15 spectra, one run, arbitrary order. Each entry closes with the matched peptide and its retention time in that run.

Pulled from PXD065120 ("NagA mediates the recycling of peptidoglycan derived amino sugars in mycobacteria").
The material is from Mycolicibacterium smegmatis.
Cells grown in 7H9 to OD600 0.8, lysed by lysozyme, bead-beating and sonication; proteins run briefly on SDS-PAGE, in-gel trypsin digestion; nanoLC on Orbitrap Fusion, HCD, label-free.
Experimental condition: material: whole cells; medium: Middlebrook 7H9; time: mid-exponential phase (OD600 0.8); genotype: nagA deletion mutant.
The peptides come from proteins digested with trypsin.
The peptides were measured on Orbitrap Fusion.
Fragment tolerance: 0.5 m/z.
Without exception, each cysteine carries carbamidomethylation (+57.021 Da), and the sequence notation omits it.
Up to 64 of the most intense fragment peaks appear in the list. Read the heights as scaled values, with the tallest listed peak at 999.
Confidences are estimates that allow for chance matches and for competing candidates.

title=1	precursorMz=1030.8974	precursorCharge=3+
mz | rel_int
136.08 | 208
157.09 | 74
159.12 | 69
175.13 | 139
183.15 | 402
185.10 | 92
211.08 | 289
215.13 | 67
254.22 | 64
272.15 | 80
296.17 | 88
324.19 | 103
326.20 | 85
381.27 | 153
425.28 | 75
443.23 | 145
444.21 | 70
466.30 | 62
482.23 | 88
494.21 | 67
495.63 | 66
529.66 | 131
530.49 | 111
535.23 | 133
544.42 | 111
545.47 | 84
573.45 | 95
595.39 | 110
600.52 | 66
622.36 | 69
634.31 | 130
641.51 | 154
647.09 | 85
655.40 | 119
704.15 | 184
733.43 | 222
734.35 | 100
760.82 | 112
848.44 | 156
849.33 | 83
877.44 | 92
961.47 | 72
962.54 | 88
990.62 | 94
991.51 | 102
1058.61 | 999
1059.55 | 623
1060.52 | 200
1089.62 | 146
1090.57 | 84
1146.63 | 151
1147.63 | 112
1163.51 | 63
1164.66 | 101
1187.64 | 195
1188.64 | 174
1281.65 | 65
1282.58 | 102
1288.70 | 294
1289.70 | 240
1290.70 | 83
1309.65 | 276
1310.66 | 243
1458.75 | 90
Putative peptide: ITWHGPGQLVGYPIIGLTEPLDVVNFVR (99%)
Peak annotations:
136.08	imm(Y)
157.09	y1-H2O+
159.12	imm(W)
175.13	y1+
211.08	y3++
215.13	b2+
495.63	b9++
535.23	y4+
595.39	b5+
634.31	y5+
655.40	b12++
704.15	b13++
733.43	y6+
734.35	y6+ iso1
760.82	b14++
848.44	y7+
849.33	y7+ iso1
877.44	b8+
961.47	y8+
962.54	a9+
990.62	b9+
1058.61	y9+
1059.55	y9+ iso1
1089.62	b10+
1090.57	b10+ iso1
1146.63	b11+
1147.63	b11+ iso1
1187.64	y10+
1188.64	y10+ iso1
1281.65	a12+
1288.70	y11+
1289.70	y11+ iso1
1309.65	b12+
1310.66	b12+ iso1
1458.75	y13+
Retention time: 106.8 min

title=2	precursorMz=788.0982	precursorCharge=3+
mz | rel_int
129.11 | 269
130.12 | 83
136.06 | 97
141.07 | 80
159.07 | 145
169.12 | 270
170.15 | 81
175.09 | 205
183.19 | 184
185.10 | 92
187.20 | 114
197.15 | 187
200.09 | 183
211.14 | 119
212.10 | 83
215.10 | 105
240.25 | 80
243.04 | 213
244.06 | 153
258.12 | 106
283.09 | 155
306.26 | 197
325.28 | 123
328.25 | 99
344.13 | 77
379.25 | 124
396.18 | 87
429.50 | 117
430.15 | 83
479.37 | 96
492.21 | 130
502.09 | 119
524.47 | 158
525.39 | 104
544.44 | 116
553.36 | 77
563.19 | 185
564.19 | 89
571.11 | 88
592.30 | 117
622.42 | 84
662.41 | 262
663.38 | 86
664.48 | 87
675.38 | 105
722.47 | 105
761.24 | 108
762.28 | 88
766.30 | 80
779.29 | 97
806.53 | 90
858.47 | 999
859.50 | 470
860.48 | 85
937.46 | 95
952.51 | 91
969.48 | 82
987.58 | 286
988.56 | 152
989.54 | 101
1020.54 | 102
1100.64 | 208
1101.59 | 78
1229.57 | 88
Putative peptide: AQKPVPNALTLELEPVVAGEMR (99%)
Peak annotations:
175.09	y1+
183.19	b2-NH3+
200.09	b2+
306.26	y2+
328.25	b3+
492.21	y4+
524.47	b5+
563.19	y5+
564.19	y5+ iso1
662.41	y6+
663.38	y6+ iso1
722.47	y13++
761.24	y7+
779.29	y14++
806.53	b8+
858.47	y8+
859.50	y8+ iso1
969.48	y18++ or y9-H2O+
987.58	y9+
988.56	y9+ iso1
1020.54	b10+
1100.64	y10+
1101.59	y10+ iso1
1229.57	y11+
Retention time: 83.7 min

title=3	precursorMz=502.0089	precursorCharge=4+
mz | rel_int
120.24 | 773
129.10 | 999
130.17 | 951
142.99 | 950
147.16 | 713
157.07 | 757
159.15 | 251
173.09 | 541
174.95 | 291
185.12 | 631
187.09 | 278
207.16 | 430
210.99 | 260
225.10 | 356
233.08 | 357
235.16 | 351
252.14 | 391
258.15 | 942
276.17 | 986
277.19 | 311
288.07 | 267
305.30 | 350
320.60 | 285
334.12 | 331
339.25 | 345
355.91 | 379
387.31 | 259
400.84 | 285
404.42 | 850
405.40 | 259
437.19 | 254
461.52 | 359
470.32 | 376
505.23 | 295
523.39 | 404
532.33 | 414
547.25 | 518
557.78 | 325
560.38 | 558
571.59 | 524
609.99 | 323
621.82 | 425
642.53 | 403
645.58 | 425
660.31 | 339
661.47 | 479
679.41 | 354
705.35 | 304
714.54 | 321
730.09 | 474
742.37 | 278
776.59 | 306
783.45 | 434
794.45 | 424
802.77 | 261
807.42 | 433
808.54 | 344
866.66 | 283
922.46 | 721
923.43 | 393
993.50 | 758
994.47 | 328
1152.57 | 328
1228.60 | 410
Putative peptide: AALANHSLSFADFLRDEK (99%)
Peak annotations:
120.24	imm(F)
129.10	y1-H2O+
142.99	b2+
147.16	y1+
276.17	y2+
547.25	y4+
621.82	y16+++
645.58	y17+++
660.31	y5+
714.54	y12++
730.09	b14++
807.42	y6+
866.66	y15-H2O++
922.46	y7+
923.43	y7+ iso1
993.50	y8+
994.47	y8+ iso1
Retention time: 68.6 min

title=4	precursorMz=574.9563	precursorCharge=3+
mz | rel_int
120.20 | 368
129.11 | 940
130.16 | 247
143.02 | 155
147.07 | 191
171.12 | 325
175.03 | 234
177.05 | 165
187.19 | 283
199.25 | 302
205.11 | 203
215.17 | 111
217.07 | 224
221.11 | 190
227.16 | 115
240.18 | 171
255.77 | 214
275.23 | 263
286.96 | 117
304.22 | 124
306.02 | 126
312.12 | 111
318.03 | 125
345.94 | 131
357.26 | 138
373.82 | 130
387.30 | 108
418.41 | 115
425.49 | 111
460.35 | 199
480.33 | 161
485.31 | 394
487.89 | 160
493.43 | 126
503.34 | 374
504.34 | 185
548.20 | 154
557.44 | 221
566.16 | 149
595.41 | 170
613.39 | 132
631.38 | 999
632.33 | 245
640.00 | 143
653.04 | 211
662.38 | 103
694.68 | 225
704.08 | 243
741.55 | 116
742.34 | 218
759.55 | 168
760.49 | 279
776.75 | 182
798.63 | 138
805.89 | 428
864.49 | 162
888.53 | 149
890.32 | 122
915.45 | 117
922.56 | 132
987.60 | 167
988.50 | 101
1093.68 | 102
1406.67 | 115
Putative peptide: KLGFTDSDVEKPGSDK (99%)
Peak annotations:
120.20	imm(F)
129.11	y1-H2O+
147.07	y1+
485.31	y5-H2O+
487.89	y9++
503.34	y5+
613.39	y6-H2O+
631.38	y6+
632.33	y6+ iso1
662.38	b6+
741.55	y14++
742.34	y7-H2O+
760.49	y7+
864.49	b8+
Retention time: 28.0 min

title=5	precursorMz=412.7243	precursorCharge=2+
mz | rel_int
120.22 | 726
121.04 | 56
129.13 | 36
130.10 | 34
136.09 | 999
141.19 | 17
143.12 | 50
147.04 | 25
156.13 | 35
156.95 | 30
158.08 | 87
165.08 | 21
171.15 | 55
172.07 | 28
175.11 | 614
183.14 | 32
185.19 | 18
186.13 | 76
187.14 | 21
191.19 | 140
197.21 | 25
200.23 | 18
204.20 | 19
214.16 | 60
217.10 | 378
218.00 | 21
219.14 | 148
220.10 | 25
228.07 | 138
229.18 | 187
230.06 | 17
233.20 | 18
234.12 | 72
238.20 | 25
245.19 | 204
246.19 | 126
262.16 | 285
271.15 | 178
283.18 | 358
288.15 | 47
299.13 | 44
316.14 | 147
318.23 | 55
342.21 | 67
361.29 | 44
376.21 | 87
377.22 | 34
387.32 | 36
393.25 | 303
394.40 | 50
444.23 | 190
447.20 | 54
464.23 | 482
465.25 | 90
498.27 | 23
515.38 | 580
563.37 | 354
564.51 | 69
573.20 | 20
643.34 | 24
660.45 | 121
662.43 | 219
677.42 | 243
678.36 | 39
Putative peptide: FNVAFAR (99%)
Peak annotations:
158.08	y1-NH3+
175.11	y1+
229.18	y2-NH3+
234.12	a2+
245.19	b2-NH3+
246.19	y2+
262.16	b2+
361.29	b3+
376.21	y3-NH3+
393.25	y3+
394.40	y3+ iso1
464.23	y4+
465.25	y4+ iso1
563.37	y5+
564.51	y5+ iso1
660.45	y6-NH3+
677.42	y6+
678.36	y6+ iso1
Retention time: 46.2 min

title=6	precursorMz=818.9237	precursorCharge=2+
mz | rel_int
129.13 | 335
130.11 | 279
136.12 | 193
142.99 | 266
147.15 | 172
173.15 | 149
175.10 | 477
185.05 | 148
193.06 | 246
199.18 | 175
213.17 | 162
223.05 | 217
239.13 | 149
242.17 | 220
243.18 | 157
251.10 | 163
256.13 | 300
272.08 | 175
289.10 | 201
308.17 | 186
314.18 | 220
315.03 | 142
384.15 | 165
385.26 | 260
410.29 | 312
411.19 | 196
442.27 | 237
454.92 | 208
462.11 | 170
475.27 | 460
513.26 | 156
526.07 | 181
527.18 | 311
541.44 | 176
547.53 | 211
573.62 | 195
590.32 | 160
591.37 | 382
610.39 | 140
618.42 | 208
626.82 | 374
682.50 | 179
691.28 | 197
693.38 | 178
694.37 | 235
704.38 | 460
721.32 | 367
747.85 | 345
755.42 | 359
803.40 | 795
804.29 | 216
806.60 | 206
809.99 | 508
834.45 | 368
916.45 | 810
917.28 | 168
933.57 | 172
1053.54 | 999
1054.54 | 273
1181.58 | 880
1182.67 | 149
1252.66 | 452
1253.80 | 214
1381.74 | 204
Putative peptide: AALEAGAHIVNDVSGGR (99%)
Peak annotations:
142.99	b2+
175.10	y1+
256.13	b3+
272.08	y3-NH3+
289.10	y3+
385.26	b4+
475.27	y5+
513.26	b6+
527.18	y10++
590.32	y6+
591.37	y12++
626.82	y13++
682.50	y14-H2O++
691.28	y14++
693.38	a8+
704.38	y7+
721.32	b8+
747.85	y15++
803.40	y8+
804.29	y8+ iso1
809.99	parent-H2O++
834.45	b9+
916.45	y9+
917.28	y9+ iso1
933.57	b10+
1053.54	y10+
1054.54	y10+ iso1
1181.58	y12+
1182.67	y12+ iso1
1252.66	y13+
1253.80	y13+ iso1
1381.74	y14+
Retention time: 42.9 min

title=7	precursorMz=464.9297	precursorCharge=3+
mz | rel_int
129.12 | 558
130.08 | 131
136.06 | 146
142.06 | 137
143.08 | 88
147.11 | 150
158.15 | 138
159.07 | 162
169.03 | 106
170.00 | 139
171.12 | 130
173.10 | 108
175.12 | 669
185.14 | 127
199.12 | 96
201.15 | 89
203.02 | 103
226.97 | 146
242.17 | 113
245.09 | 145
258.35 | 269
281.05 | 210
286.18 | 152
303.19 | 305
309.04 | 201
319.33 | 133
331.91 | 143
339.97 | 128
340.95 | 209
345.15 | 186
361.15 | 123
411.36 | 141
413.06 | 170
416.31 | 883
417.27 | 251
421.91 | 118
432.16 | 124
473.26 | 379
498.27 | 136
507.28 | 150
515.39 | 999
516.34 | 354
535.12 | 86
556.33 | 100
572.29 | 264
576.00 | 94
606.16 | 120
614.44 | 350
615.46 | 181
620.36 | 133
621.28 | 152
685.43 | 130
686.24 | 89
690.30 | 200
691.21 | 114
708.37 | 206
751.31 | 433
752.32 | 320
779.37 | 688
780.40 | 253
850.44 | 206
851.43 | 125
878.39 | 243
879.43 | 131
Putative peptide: WRDYSAVVIKR (99%)
Peak annotations:
136.06	imm(Y)
158.15	y1-NH3+
159.07	imm(W)
175.12	y1+
258.35	y4++ or y7+++
286.18	y2-NH3+
303.19	y2+
416.31	y3+
417.27	y3+ iso1
515.39	y4+
516.34	y4+ iso1
614.44	y5+
615.46	y5+ iso1
621.28	b4+
685.43	y6+
690.30	b5-H2O+
691.21	b5-H2O+ iso1
708.37	b5+
779.37	b6+
780.40	b6+ iso1
878.39	b7+
879.43	b7+ iso1
Retention time: 34.5 min

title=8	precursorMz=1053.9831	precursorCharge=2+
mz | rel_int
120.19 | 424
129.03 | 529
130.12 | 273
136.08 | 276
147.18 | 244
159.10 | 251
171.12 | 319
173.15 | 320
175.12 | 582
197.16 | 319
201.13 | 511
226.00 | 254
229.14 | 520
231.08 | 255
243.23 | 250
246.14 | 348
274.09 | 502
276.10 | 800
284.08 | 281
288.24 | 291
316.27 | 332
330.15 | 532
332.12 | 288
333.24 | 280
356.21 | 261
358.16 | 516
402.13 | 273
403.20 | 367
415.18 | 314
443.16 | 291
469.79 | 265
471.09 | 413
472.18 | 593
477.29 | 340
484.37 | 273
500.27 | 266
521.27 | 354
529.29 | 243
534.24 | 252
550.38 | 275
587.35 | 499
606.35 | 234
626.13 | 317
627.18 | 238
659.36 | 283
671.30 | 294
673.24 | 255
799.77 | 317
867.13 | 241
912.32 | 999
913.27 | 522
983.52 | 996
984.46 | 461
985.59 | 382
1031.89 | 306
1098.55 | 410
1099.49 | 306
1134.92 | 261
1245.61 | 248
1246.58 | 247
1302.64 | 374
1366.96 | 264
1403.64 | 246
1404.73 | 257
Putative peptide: AGFVDDVTGFDAPFFGMSAR (99%)
Peak annotations:
120.19	imm(F)
129.03	b2+
175.12	y1+
246.14	y2+
276.10	b3+
472.18	b5-H2O+
521.27	y5+
867.13	y16++
912.32	y8+
913.27	y8+ iso1
983.52	y9+
984.46	y9+ iso1
1098.55	y10+
1099.49	y10+ iso1
1245.61	y11+
1302.64	y12+
1403.64	y13+
1404.73	y13+ iso1
Retention time: 106.7 min

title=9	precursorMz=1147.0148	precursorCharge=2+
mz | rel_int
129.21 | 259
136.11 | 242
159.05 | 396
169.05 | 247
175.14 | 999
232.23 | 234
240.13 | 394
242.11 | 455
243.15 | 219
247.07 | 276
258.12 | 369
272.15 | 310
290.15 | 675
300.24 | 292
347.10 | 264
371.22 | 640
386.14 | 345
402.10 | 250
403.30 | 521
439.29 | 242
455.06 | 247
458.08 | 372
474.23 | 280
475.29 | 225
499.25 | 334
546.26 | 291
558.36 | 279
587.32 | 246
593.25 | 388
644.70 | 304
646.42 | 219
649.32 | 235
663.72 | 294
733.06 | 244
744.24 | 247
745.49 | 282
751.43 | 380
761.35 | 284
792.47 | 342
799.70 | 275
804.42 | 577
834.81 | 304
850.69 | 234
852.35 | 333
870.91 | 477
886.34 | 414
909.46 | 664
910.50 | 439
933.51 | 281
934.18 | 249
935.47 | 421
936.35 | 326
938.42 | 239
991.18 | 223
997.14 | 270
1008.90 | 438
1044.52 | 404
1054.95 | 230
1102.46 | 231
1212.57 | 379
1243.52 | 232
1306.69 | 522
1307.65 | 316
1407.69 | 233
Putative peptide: AGLEQYCTGTGM[Oxidation]VGTYNAIDR (99%)
Peak annotations:
129.21	b2+
136.11	imm(Y)
175.14	y1+
242.11	b3+
290.15	y2+
371.22	b4+
403.30	y3+
474.23	y4+
499.25	b5+
751.43	y6+
804.42	b7-H2O+
852.35	y7+
909.46	y8+
910.50	y8+ iso1
1212.57	y11+
Retention time: 60.2 min

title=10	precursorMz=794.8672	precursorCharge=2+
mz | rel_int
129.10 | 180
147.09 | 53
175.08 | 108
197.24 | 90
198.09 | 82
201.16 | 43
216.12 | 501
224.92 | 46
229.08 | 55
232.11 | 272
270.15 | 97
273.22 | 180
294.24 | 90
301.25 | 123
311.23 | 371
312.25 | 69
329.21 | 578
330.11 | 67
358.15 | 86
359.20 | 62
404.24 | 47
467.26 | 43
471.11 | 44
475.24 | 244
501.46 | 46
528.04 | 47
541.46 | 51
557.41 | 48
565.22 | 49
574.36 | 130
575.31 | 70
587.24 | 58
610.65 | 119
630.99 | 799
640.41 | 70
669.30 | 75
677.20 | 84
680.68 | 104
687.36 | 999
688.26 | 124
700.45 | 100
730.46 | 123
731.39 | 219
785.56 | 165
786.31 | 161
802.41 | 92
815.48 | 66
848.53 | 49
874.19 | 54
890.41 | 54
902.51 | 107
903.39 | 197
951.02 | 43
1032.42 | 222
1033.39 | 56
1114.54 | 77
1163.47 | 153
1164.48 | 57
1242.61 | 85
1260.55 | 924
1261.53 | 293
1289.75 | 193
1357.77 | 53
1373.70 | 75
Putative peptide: SKLPMETDPDAGDGR (99%)
Peak annotations:
175.08	y1+
216.12	b2+
232.11	y2+
301.25	a3+
311.23	b3-H2O+
329.21	b3+
404.24	y4+
475.24	y5+
557.41	b5+
630.99	y12++
687.36	y7+
688.26	y7+ iso1
802.41	y8+
902.51	b8+
903.39	y9+
1032.42	y10+
1033.39	y10+ iso1
1114.54	b10+
1163.47	y11+
1164.48	y11+ iso1
1242.61	b12+
1260.55	y12+
1261.53	y12+ iso1
1357.77	b13+
1373.70	y13+
Retention time: 29.4 min

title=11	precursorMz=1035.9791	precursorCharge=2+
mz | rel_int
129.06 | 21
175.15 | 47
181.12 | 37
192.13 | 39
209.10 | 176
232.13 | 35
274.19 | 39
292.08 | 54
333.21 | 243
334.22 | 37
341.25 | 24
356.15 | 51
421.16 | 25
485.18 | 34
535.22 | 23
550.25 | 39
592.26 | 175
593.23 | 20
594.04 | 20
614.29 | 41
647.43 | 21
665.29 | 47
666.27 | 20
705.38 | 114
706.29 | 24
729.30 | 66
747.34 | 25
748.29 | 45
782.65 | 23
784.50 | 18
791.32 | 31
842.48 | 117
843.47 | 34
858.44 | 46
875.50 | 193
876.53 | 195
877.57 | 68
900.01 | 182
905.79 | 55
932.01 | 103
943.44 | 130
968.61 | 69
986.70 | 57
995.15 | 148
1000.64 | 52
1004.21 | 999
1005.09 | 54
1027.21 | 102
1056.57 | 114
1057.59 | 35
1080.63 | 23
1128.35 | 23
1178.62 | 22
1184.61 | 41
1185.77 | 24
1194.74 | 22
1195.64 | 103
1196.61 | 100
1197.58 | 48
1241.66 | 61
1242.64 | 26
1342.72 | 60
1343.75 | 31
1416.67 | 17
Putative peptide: AHM[Oxidation]EEDTGKLTHLGSDTGR (99%)
Peak annotations:
175.15	y1+
181.12	a2+
192.13	b2-NH3+
209.10	b2+
232.13	y2+
333.21	y3+
356.15	b3+
485.18	b4+
535.22	y5+
592.26	y6+
593.23	y6+ iso1
614.29	b5+
705.38	y7+
706.29	y7+ iso1
729.30	b6+
842.48	y8+
843.47	y8+ iso1
858.44	y16++
932.01	y17++
943.44	y9+
1000.64	y18++
1027.21	parent-H2O++
1056.57	y10+
1057.59	y10+ iso1
1184.61	y11+
1185.77	y11+ iso1
1241.66	y12+
1242.64	y12+ iso1
1342.72	y13+
1343.75	y13+ iso1
Retention time: 23.3 min

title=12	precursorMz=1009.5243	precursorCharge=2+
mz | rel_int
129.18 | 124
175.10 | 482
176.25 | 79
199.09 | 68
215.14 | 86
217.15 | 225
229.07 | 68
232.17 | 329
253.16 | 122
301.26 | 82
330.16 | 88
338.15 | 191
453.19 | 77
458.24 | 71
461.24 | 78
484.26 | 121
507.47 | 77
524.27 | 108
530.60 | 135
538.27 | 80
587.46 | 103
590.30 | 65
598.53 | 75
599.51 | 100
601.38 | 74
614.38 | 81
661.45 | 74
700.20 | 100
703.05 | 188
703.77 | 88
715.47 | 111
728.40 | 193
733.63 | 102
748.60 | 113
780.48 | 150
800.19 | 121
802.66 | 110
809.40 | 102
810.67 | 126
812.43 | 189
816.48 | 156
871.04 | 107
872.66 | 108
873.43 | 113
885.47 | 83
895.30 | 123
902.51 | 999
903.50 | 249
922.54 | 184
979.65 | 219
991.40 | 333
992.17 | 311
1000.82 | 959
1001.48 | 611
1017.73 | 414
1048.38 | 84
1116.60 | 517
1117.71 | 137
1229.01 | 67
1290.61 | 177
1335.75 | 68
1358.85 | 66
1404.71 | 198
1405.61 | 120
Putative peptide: LTLRDESADDGIAHHLVR (99%)
Peak annotations:
175.10	y1+
215.14	b2+
484.26	b4+
524.27	y4+
587.46	b11++
661.45	y5+
715.47	y6-NH3+
728.40	b6+
816.48	b15++
885.47	y8-NH3+
902.51	y8+
903.50	y8+ iso1
922.54	b17++
1000.82	parent-H2O++
1001.48	b9+
1017.73	y9+
1116.60	b10+
1117.71	b10+ iso1
1290.61	y12+
Retention time: 38.1 min

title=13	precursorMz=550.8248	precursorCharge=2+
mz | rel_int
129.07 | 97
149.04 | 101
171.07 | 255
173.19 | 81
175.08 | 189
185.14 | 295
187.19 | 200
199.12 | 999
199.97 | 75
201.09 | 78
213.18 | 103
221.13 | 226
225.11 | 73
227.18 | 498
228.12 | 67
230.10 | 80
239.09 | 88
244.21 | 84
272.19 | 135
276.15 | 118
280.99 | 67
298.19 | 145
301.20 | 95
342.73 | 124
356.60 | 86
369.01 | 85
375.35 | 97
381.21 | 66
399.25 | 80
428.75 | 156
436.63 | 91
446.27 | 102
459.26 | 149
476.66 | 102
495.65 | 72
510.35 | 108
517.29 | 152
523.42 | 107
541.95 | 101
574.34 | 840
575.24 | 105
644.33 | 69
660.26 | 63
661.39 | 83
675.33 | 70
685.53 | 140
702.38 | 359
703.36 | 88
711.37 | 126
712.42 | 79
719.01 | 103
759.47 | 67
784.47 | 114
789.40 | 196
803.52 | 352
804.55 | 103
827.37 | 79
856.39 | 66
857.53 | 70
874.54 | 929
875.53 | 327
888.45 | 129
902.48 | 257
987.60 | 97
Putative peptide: LLATQGAAVTR (99%)
Peak annotations:
175.08	y1+
199.12	a2+
227.18	b2+
276.15	y2+
298.19	b3+
375.35	y3+
381.21	b4-H2O+
399.25	b4+
446.27	y4+
510.35	b5-NH3+
517.29	y5+
541.95	parent-H2O++
574.34	y6+
575.24	y6+ iso1
702.38	y7+
703.36	y7+ iso1
803.52	y8+
804.55	y8+ iso1
856.39	y9-H2O+
857.53	y9-NH3+
874.54	y9+
875.53	y9+ iso1
987.60	y10+
Retention time: 30.3 min

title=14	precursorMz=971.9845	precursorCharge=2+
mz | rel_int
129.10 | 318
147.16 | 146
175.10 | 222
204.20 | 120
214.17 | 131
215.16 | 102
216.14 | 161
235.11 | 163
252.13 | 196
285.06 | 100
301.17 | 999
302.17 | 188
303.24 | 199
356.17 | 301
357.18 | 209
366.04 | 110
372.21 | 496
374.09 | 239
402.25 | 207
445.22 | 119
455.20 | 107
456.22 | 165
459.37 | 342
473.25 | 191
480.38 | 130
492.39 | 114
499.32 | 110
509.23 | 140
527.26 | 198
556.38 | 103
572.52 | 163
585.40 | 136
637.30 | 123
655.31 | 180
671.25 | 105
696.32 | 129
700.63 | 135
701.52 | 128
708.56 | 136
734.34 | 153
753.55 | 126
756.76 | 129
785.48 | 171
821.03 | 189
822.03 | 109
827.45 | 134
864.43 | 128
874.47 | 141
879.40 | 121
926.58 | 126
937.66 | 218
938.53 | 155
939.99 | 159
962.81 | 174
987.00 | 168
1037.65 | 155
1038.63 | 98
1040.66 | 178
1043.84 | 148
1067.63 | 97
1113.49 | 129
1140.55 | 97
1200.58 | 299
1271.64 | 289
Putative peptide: TNSAVAQAYYNSVDGVRK (99%)
Peak annotations:
129.10	y1-H2O+
147.16	y1+
216.14	b2+
285.06	b3-H2O+
303.24	y2+
356.17	b4-H2O+
374.09	b4+
402.25	y3+
445.22	a5+
455.20	b5-H2O+
456.22	b5-NH3+
459.37	y4+
473.25	b5+
527.26	b6-NH3+
655.31	b7-NH3+
700.63	y12++
785.48	y14++
821.03	y15++
864.43	y16++
874.47	y8+
1037.65	y9+
1038.63	y9+ iso1
1200.58	y10+
1271.64	y11+
Retention time: 41.7 min

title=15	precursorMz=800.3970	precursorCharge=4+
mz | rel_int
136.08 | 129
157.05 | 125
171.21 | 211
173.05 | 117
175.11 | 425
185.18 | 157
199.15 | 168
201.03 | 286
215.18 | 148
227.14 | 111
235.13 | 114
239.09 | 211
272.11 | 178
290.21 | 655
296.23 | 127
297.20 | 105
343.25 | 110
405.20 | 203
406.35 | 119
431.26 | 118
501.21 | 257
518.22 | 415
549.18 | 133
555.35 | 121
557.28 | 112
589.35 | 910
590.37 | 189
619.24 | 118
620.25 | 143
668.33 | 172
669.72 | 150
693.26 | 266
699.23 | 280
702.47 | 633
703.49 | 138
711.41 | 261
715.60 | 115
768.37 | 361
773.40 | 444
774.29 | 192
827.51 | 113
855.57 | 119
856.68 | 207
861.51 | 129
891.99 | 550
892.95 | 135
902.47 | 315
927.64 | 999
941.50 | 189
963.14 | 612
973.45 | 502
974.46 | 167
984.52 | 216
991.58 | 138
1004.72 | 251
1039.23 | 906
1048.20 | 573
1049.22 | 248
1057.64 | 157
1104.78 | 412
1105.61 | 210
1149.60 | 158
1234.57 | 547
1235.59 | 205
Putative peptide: [Acetyl]-TILDNVNHGLDPHDAGAAATSIAEAIALDDR (99%)
Peak annotations:
175.11	y1+
239.09	b2-H2O+
272.11	y2-H2O+
290.21	y2+
405.20	y3+
501.21	y4-NH3+
518.22	y4+
589.35	y5+
590.37	y5+ iso1
702.47	y6+
703.49	y6+ iso1
773.40	y7+
774.29	y7+ iso1
856.68	b16++
891.99	b17++
902.47	y8+
927.64	b18++
963.14	b19++
973.45	y9+
974.46	y9+ iso1
1004.72	b20-H2O++
1048.20	b21-H2O++
1234.57	b11+
1235.59	b11+ iso1
Retention time: 105.8 min